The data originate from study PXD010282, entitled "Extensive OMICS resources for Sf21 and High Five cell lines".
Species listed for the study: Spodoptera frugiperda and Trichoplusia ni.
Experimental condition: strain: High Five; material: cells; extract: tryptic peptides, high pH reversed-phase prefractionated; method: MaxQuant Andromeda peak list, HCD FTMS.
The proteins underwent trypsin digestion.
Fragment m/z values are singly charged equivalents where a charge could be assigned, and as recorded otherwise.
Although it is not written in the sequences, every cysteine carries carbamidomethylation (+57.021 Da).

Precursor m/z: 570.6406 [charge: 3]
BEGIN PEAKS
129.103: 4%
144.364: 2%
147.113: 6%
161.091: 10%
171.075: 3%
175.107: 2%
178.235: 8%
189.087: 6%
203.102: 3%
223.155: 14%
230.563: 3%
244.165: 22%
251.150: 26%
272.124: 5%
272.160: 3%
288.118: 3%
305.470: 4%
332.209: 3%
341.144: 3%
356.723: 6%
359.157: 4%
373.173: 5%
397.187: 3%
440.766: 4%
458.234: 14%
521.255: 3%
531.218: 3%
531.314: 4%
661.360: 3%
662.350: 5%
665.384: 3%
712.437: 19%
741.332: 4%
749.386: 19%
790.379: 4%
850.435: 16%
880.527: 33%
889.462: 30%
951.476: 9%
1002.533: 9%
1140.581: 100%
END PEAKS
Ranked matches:
  ADTAVATEAPAPATPAKK (confidence 90%)
Modified residues: none
Explained intensity: 19%
Bond coverage: 5 of 17
Observed mass: 1708.900 Da
What each peak is: y(1)-H2O = 129.103, y(1) = 147.113, b(3) = 288.118, b(4)-H2O = 341.144, y(7)²⁺ = 356.723, b(4) = 359.157, y(9)²⁺ = 440.766, y(7) = 712.437, y(9) = 880.527